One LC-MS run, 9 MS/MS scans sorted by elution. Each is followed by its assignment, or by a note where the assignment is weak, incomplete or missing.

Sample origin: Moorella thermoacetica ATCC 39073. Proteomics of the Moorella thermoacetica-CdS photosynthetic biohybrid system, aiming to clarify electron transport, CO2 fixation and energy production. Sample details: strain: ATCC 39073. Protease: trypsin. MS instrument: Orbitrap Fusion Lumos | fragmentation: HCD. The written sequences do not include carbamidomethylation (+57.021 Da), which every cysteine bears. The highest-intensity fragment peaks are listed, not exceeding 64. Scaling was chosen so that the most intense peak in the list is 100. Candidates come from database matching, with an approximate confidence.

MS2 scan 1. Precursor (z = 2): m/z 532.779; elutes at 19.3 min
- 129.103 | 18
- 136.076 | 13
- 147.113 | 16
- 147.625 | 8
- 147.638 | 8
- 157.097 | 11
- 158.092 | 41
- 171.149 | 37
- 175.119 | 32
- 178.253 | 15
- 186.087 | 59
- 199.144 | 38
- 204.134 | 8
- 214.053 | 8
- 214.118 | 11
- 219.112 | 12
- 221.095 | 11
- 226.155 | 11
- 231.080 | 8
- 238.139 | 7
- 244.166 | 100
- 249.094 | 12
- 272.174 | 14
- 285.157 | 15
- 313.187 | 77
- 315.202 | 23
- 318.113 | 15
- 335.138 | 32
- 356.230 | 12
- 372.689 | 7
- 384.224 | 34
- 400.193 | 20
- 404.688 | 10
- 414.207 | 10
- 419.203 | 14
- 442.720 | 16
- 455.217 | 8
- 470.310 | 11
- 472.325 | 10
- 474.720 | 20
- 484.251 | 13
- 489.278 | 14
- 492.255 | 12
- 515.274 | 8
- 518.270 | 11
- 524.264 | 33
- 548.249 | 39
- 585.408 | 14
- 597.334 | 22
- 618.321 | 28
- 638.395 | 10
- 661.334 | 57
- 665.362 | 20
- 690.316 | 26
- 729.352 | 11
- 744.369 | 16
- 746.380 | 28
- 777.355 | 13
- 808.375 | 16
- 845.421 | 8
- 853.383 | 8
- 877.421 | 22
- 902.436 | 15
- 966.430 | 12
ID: unassigned
Neutral mass: 1063.543 Da

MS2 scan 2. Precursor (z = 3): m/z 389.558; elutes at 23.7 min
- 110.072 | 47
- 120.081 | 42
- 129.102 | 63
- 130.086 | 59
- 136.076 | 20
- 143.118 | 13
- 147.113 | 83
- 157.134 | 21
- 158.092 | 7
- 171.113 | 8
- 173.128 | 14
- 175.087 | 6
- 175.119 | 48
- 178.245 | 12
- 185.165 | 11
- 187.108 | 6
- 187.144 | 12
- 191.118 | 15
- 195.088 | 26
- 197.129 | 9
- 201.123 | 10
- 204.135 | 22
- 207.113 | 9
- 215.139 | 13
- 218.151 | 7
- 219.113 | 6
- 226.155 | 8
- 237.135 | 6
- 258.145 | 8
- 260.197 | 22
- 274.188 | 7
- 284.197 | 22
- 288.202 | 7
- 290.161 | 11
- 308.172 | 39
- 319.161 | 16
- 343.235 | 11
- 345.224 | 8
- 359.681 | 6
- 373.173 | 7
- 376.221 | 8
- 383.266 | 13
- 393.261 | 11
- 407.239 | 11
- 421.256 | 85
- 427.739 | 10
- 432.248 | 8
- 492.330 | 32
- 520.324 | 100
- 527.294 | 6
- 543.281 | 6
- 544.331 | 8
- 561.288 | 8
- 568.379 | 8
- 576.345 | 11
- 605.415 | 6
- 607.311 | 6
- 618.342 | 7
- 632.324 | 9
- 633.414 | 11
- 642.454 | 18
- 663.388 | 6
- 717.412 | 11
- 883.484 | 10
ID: LPTHVEISAAK via the M+1 peak
Estimated confidence: 0.99
Elemental formula: C52H88N14O16; Calculated mass: 1164.6503 Da; Explained intensity: 28%; Neutral mass: 1165.652 Da (M+1 peak); Stretches of unproven order: L1-T3, E6-I7, S8-A9
Peak identities:
immonium H	110.072
y1-H2O	129.102
y1-NH3	130.086
y1	147.113
y2-NH3	201.123
y2	218.151
a3	284.197
y4	376.221
y8++	427.739
y6	618.342
y7	717.412

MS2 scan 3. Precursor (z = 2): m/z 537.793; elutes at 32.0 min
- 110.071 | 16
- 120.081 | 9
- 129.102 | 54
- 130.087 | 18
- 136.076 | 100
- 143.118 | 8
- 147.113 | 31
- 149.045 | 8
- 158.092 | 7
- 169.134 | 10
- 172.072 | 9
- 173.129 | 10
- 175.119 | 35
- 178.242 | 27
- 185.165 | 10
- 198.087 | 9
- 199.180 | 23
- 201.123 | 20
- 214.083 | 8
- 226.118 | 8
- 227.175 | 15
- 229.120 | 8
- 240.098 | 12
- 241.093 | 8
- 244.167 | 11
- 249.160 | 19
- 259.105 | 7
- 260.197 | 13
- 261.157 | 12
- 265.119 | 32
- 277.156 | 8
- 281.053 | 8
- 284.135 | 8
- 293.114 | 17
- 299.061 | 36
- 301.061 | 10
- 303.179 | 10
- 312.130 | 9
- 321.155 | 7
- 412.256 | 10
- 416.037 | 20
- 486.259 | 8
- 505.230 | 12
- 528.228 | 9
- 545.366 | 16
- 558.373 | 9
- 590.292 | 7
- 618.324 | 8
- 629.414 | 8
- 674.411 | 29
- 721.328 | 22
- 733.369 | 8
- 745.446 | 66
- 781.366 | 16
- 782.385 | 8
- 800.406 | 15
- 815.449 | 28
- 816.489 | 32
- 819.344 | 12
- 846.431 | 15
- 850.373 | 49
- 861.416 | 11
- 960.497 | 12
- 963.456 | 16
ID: GGGSAAETALLK
Estimated confidence: 0.99
Elemental formula: C45H79N13O17; Calculated mass: 1073.5717 Da; Explained intensity: 26%; Neutral mass: 1073.571 Da; Stretches of unproven order: T8-L10
Peak identities:
y1-H2O	129.102
y1-NH3	130.087
y1	147.113
b3	172.072
b4-H2O	241.093
b4	259.105
y2	260.197
b5-H2O	312.130
y5	545.366
y6	674.411
y7	745.446
y8	816.489

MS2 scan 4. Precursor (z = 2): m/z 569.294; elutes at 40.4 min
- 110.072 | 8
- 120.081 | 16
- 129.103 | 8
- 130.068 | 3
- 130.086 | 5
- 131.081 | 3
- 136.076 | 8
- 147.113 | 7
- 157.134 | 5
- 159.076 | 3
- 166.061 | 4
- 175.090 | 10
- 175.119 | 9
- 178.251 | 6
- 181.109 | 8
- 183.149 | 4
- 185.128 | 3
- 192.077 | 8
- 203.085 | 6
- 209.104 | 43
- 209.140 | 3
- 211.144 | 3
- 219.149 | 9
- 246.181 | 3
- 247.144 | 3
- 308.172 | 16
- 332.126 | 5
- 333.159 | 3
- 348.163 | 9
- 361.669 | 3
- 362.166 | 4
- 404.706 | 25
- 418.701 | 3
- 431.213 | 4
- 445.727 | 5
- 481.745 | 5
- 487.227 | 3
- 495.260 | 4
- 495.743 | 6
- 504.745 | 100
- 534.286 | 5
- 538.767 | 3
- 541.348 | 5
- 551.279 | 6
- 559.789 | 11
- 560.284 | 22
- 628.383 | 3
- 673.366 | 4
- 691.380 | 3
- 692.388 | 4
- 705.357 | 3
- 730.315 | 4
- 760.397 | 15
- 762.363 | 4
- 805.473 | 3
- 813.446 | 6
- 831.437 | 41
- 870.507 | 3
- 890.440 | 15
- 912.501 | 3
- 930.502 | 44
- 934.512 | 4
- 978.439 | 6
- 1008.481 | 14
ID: MAELAQVM(+15.99)VK via the M+2 peak
Estimated confidence: 0.30
Next best: something unlisted 0.70
Neutral mass: 1136.573 Da (M+2 peak)
Peak identities:
y1-H2O	129.103
y1-NH3	130.086
y1	147.113
a2	175.090
b2	203.085
y2	246.181
b3	332.126
precursor-NH3++	559.789
y6	691.380
y6 M+1	692.388

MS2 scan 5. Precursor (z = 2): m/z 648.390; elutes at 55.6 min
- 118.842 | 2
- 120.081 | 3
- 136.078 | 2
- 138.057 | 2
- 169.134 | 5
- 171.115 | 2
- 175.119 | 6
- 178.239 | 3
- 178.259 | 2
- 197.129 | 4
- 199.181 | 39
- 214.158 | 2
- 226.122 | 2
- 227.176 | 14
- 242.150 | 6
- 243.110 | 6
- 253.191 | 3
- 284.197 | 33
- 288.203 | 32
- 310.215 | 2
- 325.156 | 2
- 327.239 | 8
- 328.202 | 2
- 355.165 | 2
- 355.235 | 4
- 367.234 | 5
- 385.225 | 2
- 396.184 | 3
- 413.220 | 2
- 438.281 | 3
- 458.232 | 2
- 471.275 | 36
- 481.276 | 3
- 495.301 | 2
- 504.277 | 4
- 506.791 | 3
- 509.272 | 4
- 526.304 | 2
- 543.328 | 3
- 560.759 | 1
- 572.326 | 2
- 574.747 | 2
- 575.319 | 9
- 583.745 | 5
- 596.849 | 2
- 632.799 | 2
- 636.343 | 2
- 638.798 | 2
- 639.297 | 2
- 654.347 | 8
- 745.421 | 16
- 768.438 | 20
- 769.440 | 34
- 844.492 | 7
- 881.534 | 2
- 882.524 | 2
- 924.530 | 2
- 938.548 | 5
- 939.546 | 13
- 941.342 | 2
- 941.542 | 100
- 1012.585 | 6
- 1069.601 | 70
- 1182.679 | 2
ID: LIGAPVK(+42.01)ATDLR
Estimated confidence: 0.90
Elemental formula: C58H102N16O17; Calculated mass: 1294.7609 Da; Explained intensity: 73%; Protein: UDP-N-acetylglucosamine 1-carboxyvinyltransferase (murA, Q2RFY2); Neutral mass: 1294.765 Da; Stretches of unproven order: T9-D10
Peak identities:
internal-PV-CO	169.134
y1	175.119
internal-PV	197.129
a2	199.181
b2	227.176
internal-K(+42.01)A	242.150
b3	284.197
y2	288.203
a4	327.239
b4	355.235
internal-PVK(+42.01)	367.234
y8++	471.275
y4	504.277
y9++	506.791
y10-H2O++	526.304
y5	575.319
internal-PVK(+42.01)ATD	654.347
y6	745.421
y7	844.492
y8	941.542
y9	1012.585
y10	1069.601
y11	1182.679

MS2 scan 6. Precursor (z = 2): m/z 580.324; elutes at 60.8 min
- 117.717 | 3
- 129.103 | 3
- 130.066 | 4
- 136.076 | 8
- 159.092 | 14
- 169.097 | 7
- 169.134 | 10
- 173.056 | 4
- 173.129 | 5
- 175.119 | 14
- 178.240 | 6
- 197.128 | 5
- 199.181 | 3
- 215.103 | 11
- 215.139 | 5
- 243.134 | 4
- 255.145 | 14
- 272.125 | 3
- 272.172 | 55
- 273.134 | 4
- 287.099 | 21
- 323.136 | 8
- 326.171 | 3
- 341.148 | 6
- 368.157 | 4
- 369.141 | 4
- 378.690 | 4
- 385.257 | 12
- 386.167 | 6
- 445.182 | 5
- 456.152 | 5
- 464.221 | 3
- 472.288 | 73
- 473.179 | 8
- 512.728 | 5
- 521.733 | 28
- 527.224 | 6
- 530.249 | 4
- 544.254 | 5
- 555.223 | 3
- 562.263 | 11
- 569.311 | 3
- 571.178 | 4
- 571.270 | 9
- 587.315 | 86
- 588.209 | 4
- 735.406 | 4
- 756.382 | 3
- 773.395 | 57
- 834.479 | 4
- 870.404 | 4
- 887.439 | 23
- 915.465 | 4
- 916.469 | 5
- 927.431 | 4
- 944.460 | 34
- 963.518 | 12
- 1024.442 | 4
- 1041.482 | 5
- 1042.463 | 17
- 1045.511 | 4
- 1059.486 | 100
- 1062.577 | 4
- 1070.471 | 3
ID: PVEVFEQALK
Estimated confidence: 0.30
Next best: something unlisted 0.70
Neutral mass: 1158.633 Da
Peak identities:
y1-H2O	129.103
a2	169.134
b2	197.128
b3	326.171
y6	735.406
y7	834.479
y8	963.518
y9	1062.577

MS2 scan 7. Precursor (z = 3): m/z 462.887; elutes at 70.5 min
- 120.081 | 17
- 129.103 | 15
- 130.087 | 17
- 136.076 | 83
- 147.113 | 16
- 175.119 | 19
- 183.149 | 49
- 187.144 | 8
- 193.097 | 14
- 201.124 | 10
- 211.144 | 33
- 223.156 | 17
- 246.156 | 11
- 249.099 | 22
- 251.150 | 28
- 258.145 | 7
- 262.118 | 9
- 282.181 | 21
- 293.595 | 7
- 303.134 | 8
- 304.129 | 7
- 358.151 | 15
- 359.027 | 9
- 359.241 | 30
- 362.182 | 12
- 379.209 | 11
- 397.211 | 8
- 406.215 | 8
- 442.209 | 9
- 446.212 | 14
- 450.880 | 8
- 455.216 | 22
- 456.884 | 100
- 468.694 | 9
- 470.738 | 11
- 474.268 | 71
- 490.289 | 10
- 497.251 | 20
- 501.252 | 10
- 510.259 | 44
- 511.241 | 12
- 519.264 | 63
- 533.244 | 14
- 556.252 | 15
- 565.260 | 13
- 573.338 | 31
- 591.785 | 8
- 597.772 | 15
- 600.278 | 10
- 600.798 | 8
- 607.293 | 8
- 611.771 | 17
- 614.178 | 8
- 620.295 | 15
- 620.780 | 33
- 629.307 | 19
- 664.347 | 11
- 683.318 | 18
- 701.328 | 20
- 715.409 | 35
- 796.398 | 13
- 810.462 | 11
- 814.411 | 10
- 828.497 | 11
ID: EGYPEVALTLEK with a calcium ion in place of two protons (+37.947 Da) (unlocalised)
Estimated confidence: 0.90
Neutral mass: 1385.639 Da
Peak identities:
y1-H2O	129.103
y1-NH3	130.087
immonium Y	136.076
y1	147.113
y2-H2O	258.145
precursor-H2O+++	456.884
y8++	470.738
y4	490.289
y9-H2O++	510.259
y9++	519.264
y10-H2O++	591.785
y10++	600.798
b5	614.178
y11++	629.307

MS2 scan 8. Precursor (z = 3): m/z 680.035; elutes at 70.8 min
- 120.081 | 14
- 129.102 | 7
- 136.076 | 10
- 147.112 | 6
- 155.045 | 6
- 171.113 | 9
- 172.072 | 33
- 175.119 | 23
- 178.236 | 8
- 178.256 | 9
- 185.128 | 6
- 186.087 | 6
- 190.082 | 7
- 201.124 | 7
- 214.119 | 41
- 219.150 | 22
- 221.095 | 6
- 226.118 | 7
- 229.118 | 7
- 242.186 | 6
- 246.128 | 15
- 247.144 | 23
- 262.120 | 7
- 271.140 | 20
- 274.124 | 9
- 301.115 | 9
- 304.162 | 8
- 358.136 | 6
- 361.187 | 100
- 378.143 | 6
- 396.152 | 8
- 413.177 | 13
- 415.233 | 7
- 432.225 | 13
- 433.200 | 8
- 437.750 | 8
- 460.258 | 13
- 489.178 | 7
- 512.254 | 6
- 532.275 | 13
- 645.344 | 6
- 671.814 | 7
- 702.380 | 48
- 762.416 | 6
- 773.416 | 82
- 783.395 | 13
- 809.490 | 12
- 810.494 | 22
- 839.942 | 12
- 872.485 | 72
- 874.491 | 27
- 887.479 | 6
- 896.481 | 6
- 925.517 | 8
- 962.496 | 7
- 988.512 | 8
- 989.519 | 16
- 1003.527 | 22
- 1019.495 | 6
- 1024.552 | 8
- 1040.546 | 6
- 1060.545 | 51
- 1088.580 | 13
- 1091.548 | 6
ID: no confident match
Neutral mass: 2037.083 Da

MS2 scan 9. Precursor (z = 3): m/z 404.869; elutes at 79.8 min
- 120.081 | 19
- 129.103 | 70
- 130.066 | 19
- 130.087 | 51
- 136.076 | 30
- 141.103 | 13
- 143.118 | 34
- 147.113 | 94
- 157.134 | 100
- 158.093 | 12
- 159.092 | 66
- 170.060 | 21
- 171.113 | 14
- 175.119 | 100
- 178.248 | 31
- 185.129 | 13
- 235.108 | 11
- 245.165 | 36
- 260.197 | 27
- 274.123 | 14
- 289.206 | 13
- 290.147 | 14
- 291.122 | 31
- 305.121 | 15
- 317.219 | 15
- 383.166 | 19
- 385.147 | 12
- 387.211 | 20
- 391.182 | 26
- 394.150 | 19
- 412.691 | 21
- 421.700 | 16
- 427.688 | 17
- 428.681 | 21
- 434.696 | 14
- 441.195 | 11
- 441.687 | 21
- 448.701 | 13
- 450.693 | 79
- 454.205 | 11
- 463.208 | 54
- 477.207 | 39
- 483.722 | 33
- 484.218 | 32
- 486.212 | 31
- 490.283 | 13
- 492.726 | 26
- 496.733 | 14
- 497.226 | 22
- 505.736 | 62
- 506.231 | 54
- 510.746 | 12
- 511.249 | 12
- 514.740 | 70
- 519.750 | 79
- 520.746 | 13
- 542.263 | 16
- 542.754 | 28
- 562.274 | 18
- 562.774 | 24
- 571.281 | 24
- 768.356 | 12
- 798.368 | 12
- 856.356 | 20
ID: ALWAEVTSGLK with a calcium ion in place of two protons (+37.947 Da); the site is not settled
Estimated confidence: 0.90
Neutral mass: 1211.585 Da
Peak identities:
y1-H2O	129.103
y1-NH3	130.087
y1	147.113
a2	157.134
immonium W	159.092
b2	185.129
y2	260.197
y3	317.219
y8-H2O++	412.691
y8++	421.700
y9-H2O++	505.736
y9-NH3++	506.231
y9++	514.740
y10-H2O++	562.274
y10-NH3++	562.774
y10++	571.281